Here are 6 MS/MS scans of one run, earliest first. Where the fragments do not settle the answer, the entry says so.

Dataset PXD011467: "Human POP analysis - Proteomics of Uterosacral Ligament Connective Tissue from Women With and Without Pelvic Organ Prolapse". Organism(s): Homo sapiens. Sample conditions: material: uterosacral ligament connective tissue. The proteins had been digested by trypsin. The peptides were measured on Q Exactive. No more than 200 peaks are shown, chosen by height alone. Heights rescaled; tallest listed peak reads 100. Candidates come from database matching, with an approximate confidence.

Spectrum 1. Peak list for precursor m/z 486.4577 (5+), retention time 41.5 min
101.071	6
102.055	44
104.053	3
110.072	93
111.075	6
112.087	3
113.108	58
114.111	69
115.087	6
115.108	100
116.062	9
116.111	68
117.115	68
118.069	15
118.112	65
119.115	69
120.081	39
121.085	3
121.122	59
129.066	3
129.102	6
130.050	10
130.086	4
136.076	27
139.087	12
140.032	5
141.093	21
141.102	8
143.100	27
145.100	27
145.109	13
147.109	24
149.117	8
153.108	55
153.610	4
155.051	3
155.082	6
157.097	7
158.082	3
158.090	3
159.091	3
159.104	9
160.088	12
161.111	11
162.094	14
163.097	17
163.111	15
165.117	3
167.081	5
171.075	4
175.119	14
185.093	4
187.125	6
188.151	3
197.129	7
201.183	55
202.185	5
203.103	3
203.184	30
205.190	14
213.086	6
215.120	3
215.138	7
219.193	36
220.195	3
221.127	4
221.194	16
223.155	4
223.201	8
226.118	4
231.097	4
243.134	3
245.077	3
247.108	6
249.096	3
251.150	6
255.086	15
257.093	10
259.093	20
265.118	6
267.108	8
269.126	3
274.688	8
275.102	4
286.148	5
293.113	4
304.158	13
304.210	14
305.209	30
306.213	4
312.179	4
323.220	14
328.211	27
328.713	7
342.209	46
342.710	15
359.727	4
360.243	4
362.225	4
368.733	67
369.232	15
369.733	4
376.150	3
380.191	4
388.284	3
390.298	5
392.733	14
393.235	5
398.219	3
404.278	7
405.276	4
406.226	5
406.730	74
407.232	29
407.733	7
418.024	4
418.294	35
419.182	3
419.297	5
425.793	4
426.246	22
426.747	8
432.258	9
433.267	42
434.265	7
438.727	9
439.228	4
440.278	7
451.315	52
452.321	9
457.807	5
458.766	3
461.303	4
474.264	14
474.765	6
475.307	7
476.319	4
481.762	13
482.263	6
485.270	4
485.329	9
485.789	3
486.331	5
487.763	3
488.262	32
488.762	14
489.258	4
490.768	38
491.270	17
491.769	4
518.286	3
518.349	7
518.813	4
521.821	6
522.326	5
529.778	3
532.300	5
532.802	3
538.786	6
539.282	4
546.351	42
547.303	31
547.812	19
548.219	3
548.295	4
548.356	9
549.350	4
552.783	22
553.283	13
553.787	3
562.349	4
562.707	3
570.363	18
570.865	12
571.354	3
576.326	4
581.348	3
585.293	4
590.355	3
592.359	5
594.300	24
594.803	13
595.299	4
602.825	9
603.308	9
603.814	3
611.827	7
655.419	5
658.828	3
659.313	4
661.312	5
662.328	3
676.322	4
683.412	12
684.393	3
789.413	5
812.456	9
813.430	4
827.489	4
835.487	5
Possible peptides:
- [+304.2054]-QLHEYETELEDERK[+304.2054] picked at isotope +1 [0.99]
Calculated monoisotopic mass: 2426.2539 Da; Order not fixed by the main ion series: none
Matched peaks: immonium Q 101.07, immonium E 102.06, immonium H 110.07, immonium H+i 111.08, immonium R-NH3 112.09, tag reporter 113.11, tag reporter 114.11, tag reporter 115.11, tag reporter 116.11, tag reporter 117.12, tag reporter 118.11, tag reporter 119.12, tag reporter 121.12, immonium Y 136.08, internal-ET-CO 203.10, internal-ET-H2O 213.09, internal-EL-CO 215.14, internal-LH-CO 223.16, internal-ET 231.10, internal-EL 243.13, internal-ED 245.08, internal-HE-H2O 249.10, internal-LH 251.15, internal-EY-CO 265.12, internal-HE 267.11, internal-EY-H2O 275.10, internal-ER 286.15, internal-EY 293.11, y2²⁺ 304.21, cleaved tag 305.21, cleaved tag+i 306.21, b3²⁺ 342.21, b3²⁺+i 342.71, y3-H2O²⁺ 359.73, y3²⁺ 368.73, y3²⁺+i 369.23, y3²⁺+2i 369.73, internal-LHE 380.19, b4-NH3²⁺ 398.22, b4²⁺ 406.73, b4²⁺+i 407.23, b4²⁺+2i 407.73, y4²⁺ 426.25, y4²⁺+i 426.75, b1 433.27, y1 451.32, y1+i 452.32, y5-H2O²⁺ 481.76, y5-H2O²⁺+i 482.26, b5²⁺ 488.26, b5²⁺+i 488.76, y5²⁺ 490.77, y5²⁺+i 491.27, y5²⁺+2i 491.77, b2 546.35, y6²⁺ 547.30, b6²⁺ 552.78, b6²⁺+i 553.28, b6²⁺+2i 553.79, b7-H2O²⁺ 594.30, b7-H2O²⁺+i 594.80, y7-H2O²⁺ 602.83, b7²⁺ 603.31, b7²⁺+i 603.81, y7²⁺ 611.83, a3 655.42, b8-H2O²⁺ 658.83, b8-NH3²⁺ 659.31, b3 683.41, b4 812.46

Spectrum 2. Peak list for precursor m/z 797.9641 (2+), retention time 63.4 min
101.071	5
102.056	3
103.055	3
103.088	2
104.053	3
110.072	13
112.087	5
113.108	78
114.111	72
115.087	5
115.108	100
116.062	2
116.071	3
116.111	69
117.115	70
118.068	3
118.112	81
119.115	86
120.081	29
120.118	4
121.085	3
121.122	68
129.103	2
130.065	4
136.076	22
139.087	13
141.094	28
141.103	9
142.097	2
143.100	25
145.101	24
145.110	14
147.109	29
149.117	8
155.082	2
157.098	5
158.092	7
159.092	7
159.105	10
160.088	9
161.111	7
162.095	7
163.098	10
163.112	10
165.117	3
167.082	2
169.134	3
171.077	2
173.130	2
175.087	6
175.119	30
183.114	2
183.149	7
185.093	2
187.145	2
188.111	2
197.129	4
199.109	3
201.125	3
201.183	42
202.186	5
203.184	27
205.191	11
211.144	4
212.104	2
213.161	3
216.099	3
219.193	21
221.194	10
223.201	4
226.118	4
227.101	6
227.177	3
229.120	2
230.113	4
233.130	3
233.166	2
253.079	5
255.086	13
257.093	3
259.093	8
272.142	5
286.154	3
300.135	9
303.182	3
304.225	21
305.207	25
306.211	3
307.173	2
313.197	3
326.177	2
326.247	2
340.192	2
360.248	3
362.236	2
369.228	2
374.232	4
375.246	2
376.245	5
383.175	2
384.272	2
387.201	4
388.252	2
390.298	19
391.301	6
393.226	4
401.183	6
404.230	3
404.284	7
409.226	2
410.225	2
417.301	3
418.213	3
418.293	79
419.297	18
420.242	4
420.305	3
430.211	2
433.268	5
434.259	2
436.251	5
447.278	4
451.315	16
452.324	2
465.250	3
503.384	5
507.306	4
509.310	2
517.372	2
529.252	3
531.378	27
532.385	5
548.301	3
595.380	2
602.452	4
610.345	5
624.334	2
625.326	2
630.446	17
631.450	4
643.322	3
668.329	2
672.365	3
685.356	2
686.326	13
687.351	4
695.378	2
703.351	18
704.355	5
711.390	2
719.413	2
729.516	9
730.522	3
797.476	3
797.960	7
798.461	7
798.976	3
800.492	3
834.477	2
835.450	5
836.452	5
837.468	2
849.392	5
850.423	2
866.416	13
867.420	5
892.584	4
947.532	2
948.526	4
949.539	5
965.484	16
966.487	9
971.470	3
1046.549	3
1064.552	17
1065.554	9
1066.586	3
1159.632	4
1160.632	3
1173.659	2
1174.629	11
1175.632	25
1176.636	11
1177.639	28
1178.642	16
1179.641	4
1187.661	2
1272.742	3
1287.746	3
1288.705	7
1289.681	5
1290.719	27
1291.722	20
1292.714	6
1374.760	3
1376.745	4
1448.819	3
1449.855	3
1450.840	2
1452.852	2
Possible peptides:
- [+304.2054]-LLVVYP[+15.9949]WTQR [0.60]
- [+304.2054]-LLVVYPW[+15.9949]TQR [0.15]
These differ only in where the modification sits.
Matched peaks for the leading candidate: immonium Q 101.07, immonium R-NH3 112.09, tag reporter 113.11, tag reporter 114.11, tag reporter 115.11, tag reporter 116.11, tag reporter 117.12, tag reporter 118.11, tag reporter 119.12, tag reporter 120.12, tag reporter 121.12, immonium Y 136.08, y1-NH3 158.09, immonium W 159.09, y1 175.12, y2-NH3 286.15, y2 303.18, y3-NH3 387.20, a1 390.30, a1+i 391.30, internal-P[+15.9949]WT 401.18, y3 404.23, b1 418.29, b1+i 419.30, a2 503.38, b2 531.38, b2+i 532.39, a3 602.45, b3 630.45, b3+i 631.45, y5-NH3 686.33, y5 703.35, y5+i 704.36, b4 729.52, b4+i 730.52, y6-NH3 849.39, y6 866.42, y6+i 867.42, b5 892.58, y7 965.48, y7+i 966.49, y8-H2O 1046.55, y8 1064.55, y8+i 1065.55, y9-H2O 1159.63, y9-H2O+i 1160.63, y9 1177.64, y9+i 1178.64, y9+2i 1179.64

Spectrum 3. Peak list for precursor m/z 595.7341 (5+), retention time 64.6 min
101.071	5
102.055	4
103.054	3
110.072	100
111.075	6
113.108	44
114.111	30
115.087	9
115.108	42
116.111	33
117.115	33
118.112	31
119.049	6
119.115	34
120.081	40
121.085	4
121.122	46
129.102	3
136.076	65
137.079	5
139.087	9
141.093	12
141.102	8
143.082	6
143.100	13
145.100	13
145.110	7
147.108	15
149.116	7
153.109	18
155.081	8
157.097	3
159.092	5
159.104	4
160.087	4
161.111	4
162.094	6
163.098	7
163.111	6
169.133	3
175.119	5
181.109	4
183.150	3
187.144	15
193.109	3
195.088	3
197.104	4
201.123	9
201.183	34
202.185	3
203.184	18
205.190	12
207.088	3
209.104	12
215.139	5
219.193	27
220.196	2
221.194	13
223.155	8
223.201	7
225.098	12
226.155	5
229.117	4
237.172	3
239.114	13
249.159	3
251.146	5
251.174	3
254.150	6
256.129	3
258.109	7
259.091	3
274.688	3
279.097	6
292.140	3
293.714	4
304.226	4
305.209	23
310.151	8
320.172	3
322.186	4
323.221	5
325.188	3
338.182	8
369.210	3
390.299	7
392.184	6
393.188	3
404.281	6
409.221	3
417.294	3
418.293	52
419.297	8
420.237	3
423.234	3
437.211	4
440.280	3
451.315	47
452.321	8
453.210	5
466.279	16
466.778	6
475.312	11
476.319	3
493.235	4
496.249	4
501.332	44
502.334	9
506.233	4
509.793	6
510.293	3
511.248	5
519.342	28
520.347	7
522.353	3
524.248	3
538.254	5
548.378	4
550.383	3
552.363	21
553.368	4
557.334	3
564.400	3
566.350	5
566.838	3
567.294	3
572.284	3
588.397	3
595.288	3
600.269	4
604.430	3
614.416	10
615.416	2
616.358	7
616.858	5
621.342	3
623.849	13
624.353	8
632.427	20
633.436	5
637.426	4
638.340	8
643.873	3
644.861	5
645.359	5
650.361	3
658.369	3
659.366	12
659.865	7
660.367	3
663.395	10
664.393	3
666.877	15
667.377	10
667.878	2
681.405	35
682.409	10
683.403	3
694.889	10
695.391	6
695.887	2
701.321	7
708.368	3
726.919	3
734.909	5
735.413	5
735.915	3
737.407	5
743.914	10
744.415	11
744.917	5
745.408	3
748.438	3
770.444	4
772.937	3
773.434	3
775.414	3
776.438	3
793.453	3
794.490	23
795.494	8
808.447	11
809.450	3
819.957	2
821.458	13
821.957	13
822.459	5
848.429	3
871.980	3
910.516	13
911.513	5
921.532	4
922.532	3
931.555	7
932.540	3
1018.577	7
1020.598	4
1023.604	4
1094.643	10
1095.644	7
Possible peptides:
- [+304.2054]-LTLYDIAHTPGVAADLSHIETK[+304.2054] picked at isotope +1 [0.99]
Calculated monoisotopic mass: 2972.6432 Da; Order not fixed by the main ion series: Y4-D5, D15-L16
Matched peaks: immonium E 102.06, immonium H 110.07, immonium H+i 111.08, tag reporter 113.11, tag reporter 114.11, internal-AA-CO 115.09, tag reporter 115.11, tag reporter 116.11, tag reporter 117.12, tag reporter 118.11, tag reporter 119.12, tag reporter 121.12, internal-GV-CO 129.10, immonium Y 136.08, immonium Y+i 137.08, internal-AA 143.08, internal-PG 155.08, internal-GV 157.10, internal-AH-CO 181.11, internal-TL-CO 187.14, internal-SH-CO 197.10, internal-LS 201.12, internal-SH-H2O 207.09, internal-AH 209.10, internal-TL 215.14, internal-SH 225.10, internal-DI 229.12, internal-HT 239.11, internal-PGV 254.15, internal-TPG 256.13, internal-AAD 258.11, internal-YD 279.10, internal-AHT-H2O 292.14, internal-AHT 310.15, internal-LSH-H2O 320.17, internal-IAH 322.19, internal-PGVA 325.19, internal-LSH 338.18, a1 390.30, internal-HTPG 393.19, b1 418.29, b1+i 419.30, internal-IAHT 423.23, internal-DIAH 437.21, y1 451.32, y1+i 452.32, internal-DLSH 453.21, y5²⁺ 466.28, y5²⁺+i 466.78, b2-H2O 501.33, b2-H2O+i 502.33, y6²⁺ 509.79, y6²⁺+i 510.29, internal-PGVAAD 511.25, b2 519.34, b2+i 520.35, y2 552.36, y2+i 553.37, y7-H2O²⁺ 557.33, a3 604.43, b3-H2O 614.42, b3-H2O+i 615.42, b8²⁺ 616.36, b8²⁺+i 616.86, y8²⁺ 623.85, y8²⁺+i 624.35, b3 632.43, b3+i 633.44, y9-H2O²⁺ 650.36, y9²⁺ 659.37, y9²⁺+i 659.87, y9²⁺+2i 660.37, y3-H2O 663.40, y3-H2O+i 664.39, b9²⁺ 666.88, b9²⁺+i 667.38, b9²⁺+2i 667.88, y3 681.41, y3+i 682.41, y10²⁺ 694.89, y10²⁺+i 695.39, y10²⁺+2i 695.89, b11-H2O²⁺ 734.91, b11-H2O²⁺+i 735.41, b11-H2O²⁺+2i 735.92, b11²⁺ 743.91, y11²⁺ 744.42, y11²⁺+i 744.92, y12²⁺ 772.94, y12²⁺+i 773.43, b12²⁺ 793.45, y4 794.49, y4+i 795.49, b13-H2O²⁺ 819.96, y13²⁺ 821.46, y13²⁺+i 821.96, y13²⁺+2i 822.46, y14²⁺ 871.98, b5 910.52, b5+i 911.51, y5 931.56, y6 1018.58, b6 1023.60, b7 1094.64, b7+i 1095.64

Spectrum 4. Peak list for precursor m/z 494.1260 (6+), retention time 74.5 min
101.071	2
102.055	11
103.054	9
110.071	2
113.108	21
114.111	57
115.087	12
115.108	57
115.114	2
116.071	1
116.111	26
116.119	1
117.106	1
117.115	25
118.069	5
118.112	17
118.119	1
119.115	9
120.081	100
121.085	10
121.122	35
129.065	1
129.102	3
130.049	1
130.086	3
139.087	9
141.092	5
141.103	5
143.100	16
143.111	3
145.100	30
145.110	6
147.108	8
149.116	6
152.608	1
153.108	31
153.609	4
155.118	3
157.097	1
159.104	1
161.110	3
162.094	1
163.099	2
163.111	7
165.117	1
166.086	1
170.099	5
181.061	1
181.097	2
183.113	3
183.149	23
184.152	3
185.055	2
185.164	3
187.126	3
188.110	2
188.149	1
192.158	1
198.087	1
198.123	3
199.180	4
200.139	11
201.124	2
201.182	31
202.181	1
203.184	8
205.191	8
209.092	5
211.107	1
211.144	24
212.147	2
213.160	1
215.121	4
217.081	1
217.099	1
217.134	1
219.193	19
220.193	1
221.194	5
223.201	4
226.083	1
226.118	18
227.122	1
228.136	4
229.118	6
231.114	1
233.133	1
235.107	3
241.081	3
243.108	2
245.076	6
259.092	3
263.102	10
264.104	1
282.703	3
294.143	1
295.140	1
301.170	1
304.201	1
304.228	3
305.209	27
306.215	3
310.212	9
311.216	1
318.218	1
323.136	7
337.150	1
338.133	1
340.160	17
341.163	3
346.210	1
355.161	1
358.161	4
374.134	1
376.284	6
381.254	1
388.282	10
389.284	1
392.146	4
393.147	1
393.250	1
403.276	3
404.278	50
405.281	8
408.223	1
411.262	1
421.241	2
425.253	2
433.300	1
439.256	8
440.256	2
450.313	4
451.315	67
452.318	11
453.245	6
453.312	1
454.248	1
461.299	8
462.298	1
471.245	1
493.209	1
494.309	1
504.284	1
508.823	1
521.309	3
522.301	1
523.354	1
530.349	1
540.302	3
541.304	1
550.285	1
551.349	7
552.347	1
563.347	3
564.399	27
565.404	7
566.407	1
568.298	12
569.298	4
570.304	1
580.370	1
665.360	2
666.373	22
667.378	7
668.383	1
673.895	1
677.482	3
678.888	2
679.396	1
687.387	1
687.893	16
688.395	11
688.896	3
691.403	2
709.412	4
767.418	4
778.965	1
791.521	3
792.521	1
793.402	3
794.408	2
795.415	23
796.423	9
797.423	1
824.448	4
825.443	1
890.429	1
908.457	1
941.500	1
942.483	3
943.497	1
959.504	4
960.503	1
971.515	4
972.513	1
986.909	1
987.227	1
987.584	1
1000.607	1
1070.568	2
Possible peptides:
- [+304.2054]-VFDEFK[+304.2054]PLVEEPQNLIK[+304.2054] picked at isotope +2 [0.99]
Calculated monoisotopic mass: 2956.7042 Da; Order not fixed by the main ion series: P7-E11, P12-Q13
Matched peaks: immonium Q 101.07, immonium E 102.06, tag reporter 113.11, tag reporter 114.11, tag reporter 115.11, tag reporter 115.11, tag reporter 116.11, tag reporter 116.12, tag reporter 117.11, tag reporter 117.12, tag reporter 118.11, tag reporter 118.12, tag reporter 119.12, tag reporter 121.12, y2²⁺ 282.70, cleaved tag 305.21, cleaved tag+i 306.22, internal-PLV 310.21, internal-PLV+i 311.22, internal-EPQ-H2O 337.15, internal-PQN 340.16, internal-PQN+i 341.16, internal-EPQ 355.16, internal-VEE 358.16, internal-FDE-H2O 374.13, a1 376.28, internal-FDE 392.15, internal-FDE+i 393.15, b1 404.28, b1+i 405.28, internal-PLVE 439.26, internal-PLVE+i 440.26, y1 451.32, y1+i 452.32, internal-PQNL 453.25, internal-PQNL+i 454.25, internal-LVEE 471.25, y6²⁺ 508.82, a2 523.35, b2 551.35, y2 564.40, y2+i 565.40, y2+2i 566.41, internal-PLVEE 568.30, internal-PLVEE+i 569.30, internal-PLVEE+2i 570.30, b3 666.37, b3+i 667.38, b3+2i 668.38, y3 677.48, b6-H2O²⁺ 678.89, b6²⁺ 687.89, b6²⁺+i 688.40, b6²⁺+2i 688.90, internal-EFK[+304.2054]-H2O 691.40, internal-EFK[+304.2054] 709.41, a4 767.42, y4 791.52, y4+i 792.52, b4 795.42, b4+i 796.42, b4+2i 797.42, b5 942.48

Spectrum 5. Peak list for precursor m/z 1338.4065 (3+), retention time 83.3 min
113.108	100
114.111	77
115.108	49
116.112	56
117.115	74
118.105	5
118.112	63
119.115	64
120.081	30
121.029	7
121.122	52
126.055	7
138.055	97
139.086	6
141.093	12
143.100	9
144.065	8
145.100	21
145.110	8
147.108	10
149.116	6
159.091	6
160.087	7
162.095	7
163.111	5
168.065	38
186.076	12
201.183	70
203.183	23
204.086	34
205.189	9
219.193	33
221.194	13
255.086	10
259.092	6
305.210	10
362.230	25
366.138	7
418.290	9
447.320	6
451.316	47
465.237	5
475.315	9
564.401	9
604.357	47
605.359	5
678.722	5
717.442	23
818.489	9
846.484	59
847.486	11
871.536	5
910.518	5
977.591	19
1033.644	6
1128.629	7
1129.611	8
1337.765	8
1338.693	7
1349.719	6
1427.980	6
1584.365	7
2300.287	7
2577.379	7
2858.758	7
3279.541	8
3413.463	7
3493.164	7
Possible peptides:
- [+304.2054]-GLELEPGAGLFVAQAGGADPDK[+304.2054]FQ[+0.9840]GVIAELK[+304.2054] picked at isotope +2 [0.70]
- [+304.2054]-GLELEPGAGLFVAQAGGADPDK[+304.2054]FQGVIAELK[+304.2054] picked at isotope +3 [0.10]
- [+304.2054]-GLELEPGAGLFVAQ[+0.9840]AGGADPDK[+304.2054]FQGVIAELK[+304.2054] picked at isotope +2 [0.10]
Deamidation and a 13C precursor both add about 1 Da.
Matched peaks for the leading candidate: tag reporter 113.11, tag reporter 114.11, tag reporter 115.11, tag reporter 116.11, tag reporter 117.12, tag reporter 118.11, tag reporter 118.11, tag reporter 119.12, tag reporter 121.12, cleaved tag 305.21, b1 362.23, a2 447.32, y1 451.32, b2 475.32, y2 564.40, b3 604.36, b3+i 605.36, b4 717.44, a5 818.49, b5 846.48, b5+i 847.49, y10²⁺ 871.54, y7 1033.64, b9 1128.63

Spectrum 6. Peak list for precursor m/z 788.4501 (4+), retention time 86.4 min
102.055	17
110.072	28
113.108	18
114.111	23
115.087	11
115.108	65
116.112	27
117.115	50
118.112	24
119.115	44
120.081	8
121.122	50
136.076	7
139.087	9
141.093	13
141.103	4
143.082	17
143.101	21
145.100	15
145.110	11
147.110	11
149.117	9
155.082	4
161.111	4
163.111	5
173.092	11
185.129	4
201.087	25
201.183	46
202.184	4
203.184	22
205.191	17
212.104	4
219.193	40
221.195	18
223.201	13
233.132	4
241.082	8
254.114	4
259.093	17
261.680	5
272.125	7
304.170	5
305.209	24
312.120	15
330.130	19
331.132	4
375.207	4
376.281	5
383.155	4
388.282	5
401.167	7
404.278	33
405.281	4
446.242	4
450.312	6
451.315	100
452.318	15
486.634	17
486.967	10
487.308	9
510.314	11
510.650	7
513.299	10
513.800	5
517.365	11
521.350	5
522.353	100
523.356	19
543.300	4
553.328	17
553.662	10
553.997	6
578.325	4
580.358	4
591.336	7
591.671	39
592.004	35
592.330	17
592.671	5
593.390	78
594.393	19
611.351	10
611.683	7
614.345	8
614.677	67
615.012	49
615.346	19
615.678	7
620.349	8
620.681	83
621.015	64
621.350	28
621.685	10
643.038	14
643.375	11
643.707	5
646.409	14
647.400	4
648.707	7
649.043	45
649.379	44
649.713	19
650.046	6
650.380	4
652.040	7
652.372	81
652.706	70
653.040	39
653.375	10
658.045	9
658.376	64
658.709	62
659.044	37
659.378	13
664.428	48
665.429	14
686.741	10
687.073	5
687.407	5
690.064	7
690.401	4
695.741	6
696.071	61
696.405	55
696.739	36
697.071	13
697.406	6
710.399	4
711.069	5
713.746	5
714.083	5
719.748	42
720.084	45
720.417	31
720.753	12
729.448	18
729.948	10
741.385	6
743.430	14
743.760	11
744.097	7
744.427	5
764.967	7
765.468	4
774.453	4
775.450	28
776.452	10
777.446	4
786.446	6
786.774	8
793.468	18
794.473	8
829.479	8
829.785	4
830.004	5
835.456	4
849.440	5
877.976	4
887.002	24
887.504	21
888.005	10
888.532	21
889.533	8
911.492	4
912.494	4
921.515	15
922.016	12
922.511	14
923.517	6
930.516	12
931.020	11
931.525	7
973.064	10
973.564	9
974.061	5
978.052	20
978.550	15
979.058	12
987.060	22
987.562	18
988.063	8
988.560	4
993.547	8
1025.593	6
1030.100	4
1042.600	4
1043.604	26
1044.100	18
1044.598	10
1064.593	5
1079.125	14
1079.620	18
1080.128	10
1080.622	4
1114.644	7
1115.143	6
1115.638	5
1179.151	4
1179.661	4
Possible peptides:
- [+304.2054]-VLEELHK[+304.2054]AEDSLLAAEEAAAK[+304.2054] picked at isotope +1 [0.99]
Calculated monoisotopic mass: 3148.7748 Da; Order not fixed by the main ion series: none
Matched peaks: immonium E 102.06, immonium H 110.07, tag reporter 113.11, tag reporter 114.11, internal-AA-CO 115.09, tag reporter 115.11, tag reporter 116.11, tag reporter 117.12, tag reporter 118.11, tag reporter 119.12, tag reporter 121.12, internal-AA 143.08, internal-AE-CO 173.09, internal-LA 185.13, internal-AE 201.09, internal-EE-H2O 241.08, internal-AAE-H2O 254.11, internal-EE 259.09, y2²⁺ 261.68, internal-AAE 272.13, cleaved tag 305.21, internal-AEE-H2O 312.12, internal-AEE 330.13, internal-AEE+i 331.13, a1 376.28, internal-AAEE 401.17, b1 404.28, b1+i 405.28, y1 451.32, y1+i 452.32, b7³⁺ 486.63, b7³⁺+i 486.97, b8³⁺ 510.31, b8³⁺+i 510.65, b6²⁺ 513.30, b6²⁺+i 513.80, b2 517.37, y2 522.35, y2+i 523.36, b9³⁺ 553.33, b9³⁺+i 553.66, b9³⁺+2i 554.00, b10³⁺ 591.67, b10³⁺+i 592.00, y3 593.39, y3+i 594.39, b11³⁺ 620.68, b11³⁺+i 621.02, b11³⁺+2i 621.35, b11³⁺+3i 621.69, b3 646.41, y4-NH3 647.40, b12³⁺ 658.38, b12³⁺+i 658.71, b12³⁺+2i 659.04, b12³⁺+3i 659.38, y4 664.43, y4+i 665.43, b13³⁺ 696.07, b13³⁺+i 696.41, b13³⁺+2i 696.74, b13³⁺+3i 697.07, b14³⁺ 719.75, b14³⁺+i 720.08, b14³⁺+2i 720.42, b14³⁺+3i 720.75, b7²⁺ 729.45, b7²⁺+i 729.95, b15³⁺ 743.43, b15³⁺+i 743.76, b15³⁺+2i 744.10, b15³⁺+3i 744.43, b8²⁺ 764.97, b8²⁺+i 765.47, b4 775.45, b4+i 776.45, b16³⁺ 786.45, b16³⁺+i 786.77, y5 793.47, y5+i 794.47, b9²⁺ 829.48, y18³⁺ 835.46, b10²⁺ 887.00, b10²⁺+i 887.50, b10²⁺+2i 888.01, b5 888.53, b5+i 889.53, b11-H2O²⁺ 921.52, b11-H2O²⁺+i 922.02, b11-H2O²⁺+2i 922.51, b11²⁺ 930.52, b11²⁺+i 931.02, b11²⁺+2i 931.53, b12-H2O²⁺ 978.05, b12-H2O²⁺+i 978.55, b12-H2O²⁺+2i 979.06, b12²⁺ 987.06, b12²⁺+i 987.56, b12²⁺+2i 988.06, b12²⁺+3i 988.56, y7 993.55, b6 1025.59, b13²⁺ 1043.60, b13²⁺+i 1044.10, b13²⁺+2i 1044.60, y8 1064.59, b14²⁺ 1079.13, b14²⁺+i 1079.62, b14²⁺+2i 1080.13, b14²⁺+3i 1080.62, b15²⁺ 1114.64, b15²⁺+i 1115.14, b15²⁺+2i 1115.64, b16²⁺ 1179.15, b16²⁺+i 1179.66